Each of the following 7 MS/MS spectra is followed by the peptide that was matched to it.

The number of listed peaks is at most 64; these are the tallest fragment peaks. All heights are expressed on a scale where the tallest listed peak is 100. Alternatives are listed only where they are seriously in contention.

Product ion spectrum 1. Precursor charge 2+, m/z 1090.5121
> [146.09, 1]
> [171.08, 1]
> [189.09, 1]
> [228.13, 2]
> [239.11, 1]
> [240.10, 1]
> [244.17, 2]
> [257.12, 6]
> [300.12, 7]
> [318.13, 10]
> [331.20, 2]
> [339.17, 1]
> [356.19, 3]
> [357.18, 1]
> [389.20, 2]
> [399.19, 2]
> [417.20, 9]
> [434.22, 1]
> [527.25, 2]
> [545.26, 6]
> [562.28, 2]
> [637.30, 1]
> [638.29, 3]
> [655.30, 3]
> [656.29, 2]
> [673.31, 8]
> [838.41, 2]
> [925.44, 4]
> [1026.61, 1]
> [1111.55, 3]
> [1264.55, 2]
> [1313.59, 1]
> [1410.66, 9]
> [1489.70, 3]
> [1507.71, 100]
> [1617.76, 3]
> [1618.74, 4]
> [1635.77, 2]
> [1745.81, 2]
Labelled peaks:
244.17: y2 +PK
331.20: y3 +S
638.29: y5 +C(cam)F
838.41: y7 +SL
925.44: y8 +S
1111.55: y10 +SV
1313.59: y12 +SD
1410.66: y13 +P
1507.71: y14 +P
1635.77: y15 +Q
189.09: b2 +ST
318.13: b3 +E
417.20: b4 +V
545.26: b5 +Q
673.31: b6 +Q
1489.70: y14-H2O
1617.76: y15-H2O
1618.74: y15-NH3
1745.81: y16-H2O
171.08: b2-H2O
300.12: b3-H2O
399.19: b4-H2O
527.25: b5-H2O
655.30: b6-H2O
656.29: b6-NH3
389.20: a4
228.13: internal VQ
257.12: internal QQ
339.17: internal EVQ-H2O
356.19: internal VQQ
357.18: internal EVQ
Putative IDs:
  STEVQQPPSDSVSSLC(cam)FSPK: 0.99
PTMs: carbamidomethylation on C16 | Mass error: -0.3 ppm | Explained intensity: 95% | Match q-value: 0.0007 | Measured neutral mass: 2179.010 Da

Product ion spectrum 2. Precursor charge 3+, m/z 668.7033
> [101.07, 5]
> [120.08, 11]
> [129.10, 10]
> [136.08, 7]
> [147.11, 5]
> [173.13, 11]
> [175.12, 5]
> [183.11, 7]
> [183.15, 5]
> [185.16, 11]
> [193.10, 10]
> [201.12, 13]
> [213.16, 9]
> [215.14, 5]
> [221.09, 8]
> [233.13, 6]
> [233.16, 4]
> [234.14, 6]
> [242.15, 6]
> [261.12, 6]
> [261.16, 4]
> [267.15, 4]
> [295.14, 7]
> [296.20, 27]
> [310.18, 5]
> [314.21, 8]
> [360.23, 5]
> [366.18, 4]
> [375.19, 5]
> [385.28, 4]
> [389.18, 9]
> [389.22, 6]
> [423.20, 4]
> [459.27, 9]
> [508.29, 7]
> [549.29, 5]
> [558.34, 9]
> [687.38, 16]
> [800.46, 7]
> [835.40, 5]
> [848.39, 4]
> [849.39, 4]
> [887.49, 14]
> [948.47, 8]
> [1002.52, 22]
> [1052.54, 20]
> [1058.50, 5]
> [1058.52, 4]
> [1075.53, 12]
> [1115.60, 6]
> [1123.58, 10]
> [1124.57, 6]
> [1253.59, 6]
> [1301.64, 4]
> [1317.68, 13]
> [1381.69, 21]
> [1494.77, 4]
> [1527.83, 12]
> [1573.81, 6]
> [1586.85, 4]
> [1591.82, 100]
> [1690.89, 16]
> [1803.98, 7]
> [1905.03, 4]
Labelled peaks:
147.11: y1 +K
234.14: y2 +S
549.29: y5 +SVE
1253.59: y11
1381.69: y12 +K
1494.77: y13 +I
1591.82: y14 +P
1690.89: y15 +V
1803.98: y16 +L
1905.03: y17 +T
201.12: b2 +VT
314.21: b3 +L
129.10: y1-H2O
1317.68: y12-CH4SO
1527.83: y14-CH4SO
1573.81: y14-H2O
183.11: b2-H2O
296.20: b3-H2O
173.13: a2
185.16: internal LV-CO
213.16: internal LV
215.14: internal TL
Putative IDs:
  VTLVPIKEM(ox)TDVLSVESK: 0.99
PTMs: oxidation on M9 | Mass error: +1.0 ppm | Explained intensity: 50% | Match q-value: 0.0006 | Measured neutral mass: 2003.088 Da

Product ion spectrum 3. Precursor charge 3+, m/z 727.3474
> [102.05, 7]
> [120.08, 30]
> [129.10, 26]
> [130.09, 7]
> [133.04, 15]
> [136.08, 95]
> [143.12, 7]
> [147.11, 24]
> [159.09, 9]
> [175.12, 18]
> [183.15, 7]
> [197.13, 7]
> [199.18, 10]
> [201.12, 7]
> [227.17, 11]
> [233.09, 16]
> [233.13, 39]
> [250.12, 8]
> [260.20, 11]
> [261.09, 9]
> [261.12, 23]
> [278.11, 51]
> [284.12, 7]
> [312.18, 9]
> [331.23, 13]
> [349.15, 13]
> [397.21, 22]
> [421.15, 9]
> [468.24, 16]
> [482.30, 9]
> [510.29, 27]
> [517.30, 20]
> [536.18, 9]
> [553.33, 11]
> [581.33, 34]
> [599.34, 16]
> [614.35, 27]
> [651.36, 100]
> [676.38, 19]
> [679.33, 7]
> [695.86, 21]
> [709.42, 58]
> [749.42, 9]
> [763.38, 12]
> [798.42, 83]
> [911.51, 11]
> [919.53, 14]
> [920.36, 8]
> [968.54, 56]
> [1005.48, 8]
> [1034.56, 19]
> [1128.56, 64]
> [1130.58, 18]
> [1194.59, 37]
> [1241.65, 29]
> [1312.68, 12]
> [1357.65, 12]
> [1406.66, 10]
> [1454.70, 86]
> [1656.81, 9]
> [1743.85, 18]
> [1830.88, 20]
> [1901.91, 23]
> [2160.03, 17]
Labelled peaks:
175.12: y1 +R
312.18: y2 +H
651.36: y5 +PEI
798.42: y6 +F
911.51: y7 +I
968.54: y8 +G
1128.56: y9 +C(cam)
1241.65: y10 +L
1312.68: y11 +A
1656.81: y15
1743.85: y16 +S
1830.88: y17 +S
1901.91: y18 +A
278.11: b2 +YN
349.15: b3 +A
261.09: b2-NH3
250.12: a2
102.05: immonium E
120.08: immonium F
133.04: immonium C(cam)
136.08: immonium Y
Putative IDs:
  YNASSGEGTALC(cam)GIFPEIHR isolated at M+1: 0.90
PTMs: carbamidomethylation on C12 | Explained intensity: 47% | Measured neutral mass: 2179.020 Da (M+1 peak)

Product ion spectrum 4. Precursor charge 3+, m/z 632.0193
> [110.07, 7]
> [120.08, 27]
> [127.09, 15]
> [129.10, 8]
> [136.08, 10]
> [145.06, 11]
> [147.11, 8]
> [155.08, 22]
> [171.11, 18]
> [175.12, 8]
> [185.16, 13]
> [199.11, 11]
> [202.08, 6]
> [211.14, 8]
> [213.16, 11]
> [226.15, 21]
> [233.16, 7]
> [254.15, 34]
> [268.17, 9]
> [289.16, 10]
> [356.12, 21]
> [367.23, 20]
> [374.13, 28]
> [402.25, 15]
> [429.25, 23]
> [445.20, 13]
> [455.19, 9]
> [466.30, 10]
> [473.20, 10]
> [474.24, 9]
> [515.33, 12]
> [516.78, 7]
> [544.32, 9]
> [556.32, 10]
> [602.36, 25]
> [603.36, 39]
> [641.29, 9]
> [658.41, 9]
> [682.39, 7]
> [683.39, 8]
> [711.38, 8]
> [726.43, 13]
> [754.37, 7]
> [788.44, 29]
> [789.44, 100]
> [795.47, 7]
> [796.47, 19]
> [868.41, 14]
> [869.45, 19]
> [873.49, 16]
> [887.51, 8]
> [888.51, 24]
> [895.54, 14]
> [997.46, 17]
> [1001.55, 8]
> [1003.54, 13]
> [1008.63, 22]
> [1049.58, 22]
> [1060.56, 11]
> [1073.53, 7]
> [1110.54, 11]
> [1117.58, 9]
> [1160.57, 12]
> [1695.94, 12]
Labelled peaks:
147.11: y1 +K
711.38: y6
869.45: y8 +GT
1073.53: y10 +GF
1160.57: y11 +S
1695.94: y16
199.11: b2 +TP
129.10: y1-H2O
171.11: a2
268.17: a3
110.07: immonium H
120.08: immonium F
Putative IDs:
  TPPLIVLSGFGTGEQHLK: 0.90
PTMs: none | Mass error: +0.0 ppm | Explained intensity: 15% | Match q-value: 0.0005 | Measured neutral mass: 1893.036 Da

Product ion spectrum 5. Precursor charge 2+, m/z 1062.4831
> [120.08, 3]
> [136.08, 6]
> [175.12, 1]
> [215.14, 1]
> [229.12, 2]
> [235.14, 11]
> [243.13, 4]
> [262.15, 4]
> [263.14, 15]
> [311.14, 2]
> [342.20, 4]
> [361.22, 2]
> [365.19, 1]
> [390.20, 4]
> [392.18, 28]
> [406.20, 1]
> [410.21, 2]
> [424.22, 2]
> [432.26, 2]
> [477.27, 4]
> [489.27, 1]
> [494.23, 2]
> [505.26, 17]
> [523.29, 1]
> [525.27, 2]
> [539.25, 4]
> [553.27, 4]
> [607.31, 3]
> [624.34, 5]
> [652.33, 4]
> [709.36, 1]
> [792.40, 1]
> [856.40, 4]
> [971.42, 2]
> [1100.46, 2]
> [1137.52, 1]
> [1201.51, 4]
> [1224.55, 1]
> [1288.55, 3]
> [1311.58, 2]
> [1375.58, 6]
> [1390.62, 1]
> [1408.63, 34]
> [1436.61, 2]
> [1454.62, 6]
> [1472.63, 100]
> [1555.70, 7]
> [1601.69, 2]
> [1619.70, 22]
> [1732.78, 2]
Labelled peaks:
175.12: y1 +R
262.15: y2 +S
361.22: y3 +V
432.26: y4 +A
709.36: y6 +NY
856.40: y7 +M(ox)
971.42: y8 +D
1100.46: y9 +E
1201.51: y10 +T
1288.55: y11 +S
1375.58: y12 +S
1472.63: y13 +P
1619.70: y14 +F
1732.78: y15 +L
263.14: b2 +YV
392.18: b3 +E
505.26: b4 +L
652.33: b5 +F
792.40: y7-CH4SO
1137.52: y10-CH4SO
1224.55: y11-CH4SO
1311.58: y12-CH4SO
1408.63: y13-CH4SO
1454.62: y13-H2O
1555.70: y14-CH4SO
1601.69: y14-H2O
235.14: a2
477.27: a4
624.34: a5
215.14: internal EL-CO
229.12: internal VE
243.13: internal EL
342.20: internal VEL
390.20: internal ELF
489.27: internal VELF
120.08: immonium F
136.08: immonium Y
Putative IDs:
  YVELFPSSTEDM(ox)NYAVSR: 0.99
PTMs: oxidation on M12 | Mass error: -0.0 ppm | Explained intensity: 92% | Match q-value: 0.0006 | Measured neutral mass: 2122.952 Da

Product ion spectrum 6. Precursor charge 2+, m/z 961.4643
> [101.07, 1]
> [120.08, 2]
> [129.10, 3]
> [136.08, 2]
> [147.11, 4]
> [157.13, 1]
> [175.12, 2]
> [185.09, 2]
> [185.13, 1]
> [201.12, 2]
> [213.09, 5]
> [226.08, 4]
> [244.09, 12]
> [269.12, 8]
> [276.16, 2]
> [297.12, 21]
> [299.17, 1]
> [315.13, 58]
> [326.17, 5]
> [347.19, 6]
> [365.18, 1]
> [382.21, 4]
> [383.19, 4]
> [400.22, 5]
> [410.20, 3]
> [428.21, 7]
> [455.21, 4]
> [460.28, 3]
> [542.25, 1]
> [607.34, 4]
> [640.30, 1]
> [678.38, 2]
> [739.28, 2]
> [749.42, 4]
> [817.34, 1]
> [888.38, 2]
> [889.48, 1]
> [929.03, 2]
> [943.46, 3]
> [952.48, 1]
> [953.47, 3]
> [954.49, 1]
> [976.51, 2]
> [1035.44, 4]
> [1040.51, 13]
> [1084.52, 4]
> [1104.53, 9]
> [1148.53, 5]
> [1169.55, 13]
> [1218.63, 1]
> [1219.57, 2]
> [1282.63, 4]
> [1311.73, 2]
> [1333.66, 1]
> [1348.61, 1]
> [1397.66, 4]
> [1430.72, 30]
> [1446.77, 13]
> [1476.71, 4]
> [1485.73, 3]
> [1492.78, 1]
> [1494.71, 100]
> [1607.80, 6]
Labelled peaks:
147.11: y1 +K
276.16: y2 +E
347.19: y3 +A
460.28: y4 +I
607.34: y5 +F
678.38: y6 +A
749.42: y7 +A
953.47: y9 +GM(ox)
1040.51: y10 +S
1169.55: y11 +E
1282.63: y12 +I
1397.66: y13 +D
1494.71: y14 +P
1607.80: y15 +L
244.09: b2 +EN
315.13: b3 +A
428.21: b4 +L
640.30: b6 +PD
129.10: y1-H2O
889.48: y9-CH4SO
976.51: y10-CH4SO
1218.63: y12-CH4SO
1333.66: y13-CH4SO
1430.72: y14-CH4SO
1476.71: y14-H2O
226.08: b2-H2O
297.12: b3-H2O
410.20: b4-H2O
400.22: a4
157.13: internal AL-CO
185.09: internal PD-CO
185.13: internal AL
213.09: internal PD
299.17: internal NAL
326.17: internal LPD
455.21: internal PDIE
542.25: internal PDIES
120.08: immonium F
Putative IDs:
  ENALPDIESGM(ox)AAFIAEK: 0.99
PTMs: oxidation on M11 | Mass error: +0.1 ppm | Explained intensity: 82% | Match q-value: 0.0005 | Measured neutral mass: 1920.914 Da

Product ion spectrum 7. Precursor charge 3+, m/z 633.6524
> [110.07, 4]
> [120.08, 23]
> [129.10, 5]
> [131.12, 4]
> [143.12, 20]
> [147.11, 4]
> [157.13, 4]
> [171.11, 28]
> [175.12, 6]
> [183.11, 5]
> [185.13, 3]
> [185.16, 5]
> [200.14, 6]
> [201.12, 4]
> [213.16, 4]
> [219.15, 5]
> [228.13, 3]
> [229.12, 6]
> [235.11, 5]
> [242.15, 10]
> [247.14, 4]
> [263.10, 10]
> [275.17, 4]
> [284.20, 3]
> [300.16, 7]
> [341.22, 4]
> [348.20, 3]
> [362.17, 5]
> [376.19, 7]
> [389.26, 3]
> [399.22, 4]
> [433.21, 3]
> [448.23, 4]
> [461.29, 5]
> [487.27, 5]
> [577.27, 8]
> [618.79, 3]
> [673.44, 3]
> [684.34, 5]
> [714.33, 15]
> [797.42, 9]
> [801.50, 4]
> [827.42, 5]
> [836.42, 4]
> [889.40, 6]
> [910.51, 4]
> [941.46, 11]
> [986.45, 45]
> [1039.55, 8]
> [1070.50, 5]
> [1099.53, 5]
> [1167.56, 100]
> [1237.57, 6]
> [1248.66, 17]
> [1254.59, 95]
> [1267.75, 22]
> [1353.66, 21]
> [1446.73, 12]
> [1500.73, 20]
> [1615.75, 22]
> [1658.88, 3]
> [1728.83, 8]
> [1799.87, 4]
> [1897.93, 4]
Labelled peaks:
175.12: y1 +R
448.23: y3 +C(cam)I
577.27: y4 +E
714.33: y5 +H
827.42: y6 +L
941.46: y7 +N
1070.50: y8 +E
1167.56: y9 +P
1254.59: y10 +S
1353.66: y11 +V
1500.73: y12 +F
1615.75: y13 +D
1728.83: y14 +L
1799.87: y15 +A
171.11: b2 +VA
284.20: b3 +L
399.22: b4 +D
1237.57: y10-NH3
618.79: y10-H2O^2
143.12: a2
157.13: internal AL-CO
185.13: internal AL
200.14: internal NL-CO
201.12: internal LD-CO
219.15: internal FV-CO
228.13: internal NL
229.12: internal LD
235.11: internal DF-CO
247.14: internal FV
263.10: internal DF
300.16: internal ALD
362.17: internal DFV
376.19: internal LDF
110.07: immonium H
120.08: immonium F
Putative IDs:
  VALDFVSPENLHEC(cam)IR: 0.99
PTMs: carbamidomethylation on C14 | Mass error: -0.1 ppm | Explained intensity: 69% | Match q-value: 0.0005 | Measured neutral mass: 1897.935 Da

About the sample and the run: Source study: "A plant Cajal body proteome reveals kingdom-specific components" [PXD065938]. The sample material stems from Nicotiana benthamiana. The study isolates plant Cajal bodies from Nicotiana benthamiana leaves by fluorescence-activated nuclei and particle sorting of coilin-GFP-labelled particles and profiles them by label-free proteomics against nuclear input and negative-control samples. TurboID proximity labelling with Cajal body proteins as baits, against free TurboID, complements the isolated proteome. The deposited runs are search-engine peak list partitions, each pooling spectra from all samples of one experiment. Digestion was done with trypsin. The software merged each recognised isotope cluster into one peak at charge 1.